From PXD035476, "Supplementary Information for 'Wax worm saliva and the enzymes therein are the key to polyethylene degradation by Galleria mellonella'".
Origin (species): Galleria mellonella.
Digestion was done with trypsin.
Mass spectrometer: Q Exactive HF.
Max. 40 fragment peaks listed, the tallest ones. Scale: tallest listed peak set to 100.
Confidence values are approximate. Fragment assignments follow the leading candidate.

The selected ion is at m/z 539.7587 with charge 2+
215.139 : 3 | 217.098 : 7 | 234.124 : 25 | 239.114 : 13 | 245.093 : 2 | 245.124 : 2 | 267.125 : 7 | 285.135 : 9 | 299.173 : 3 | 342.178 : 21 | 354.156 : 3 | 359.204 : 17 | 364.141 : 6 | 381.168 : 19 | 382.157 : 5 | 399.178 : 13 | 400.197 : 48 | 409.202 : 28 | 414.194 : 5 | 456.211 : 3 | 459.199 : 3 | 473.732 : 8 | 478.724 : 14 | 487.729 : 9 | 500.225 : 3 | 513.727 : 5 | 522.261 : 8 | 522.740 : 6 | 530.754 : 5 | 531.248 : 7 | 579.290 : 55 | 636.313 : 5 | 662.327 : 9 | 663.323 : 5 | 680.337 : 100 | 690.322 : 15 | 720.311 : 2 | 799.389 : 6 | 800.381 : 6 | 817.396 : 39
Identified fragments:
234.124,a_2
239.114,internal HT
245.093,b_2-NH3
245.124,y_2-NH3
285.135,internal FH
342.178,y_3-NH3
359.204,y_3
381.168,b_3-H2O
399.178,b_3
400.197,y_7-H2O^2
409.202,y_7^2
459.199,internal HTGY
473.732,y_8-H2O^2
500.225,b_4
530.754,precursor-H2O^2
531.248,precursor-NH3^2
579.290,y_5
662.327,y_6-H2O
680.337,y_6
720.311,b_6
799.389,y_7-H2O
817.396,y_7
Candidate sequences:
1. NFHTGYPSR, 0.99
Mods: none; Elemental formula: C48H67N15O14; Intensity explained: 79%; Bond coverage: 4 of 8; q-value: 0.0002; Protein match: Basic juvenile hormone-suppressible protein 2-like (LOC113516016, A0A6J1WMG8); Organism: Galleria mellonella; Precursor neutral mass: 1077.503 Da; Residues whose order the peaks leave open: N1-F2, G5-Y6, P7-R9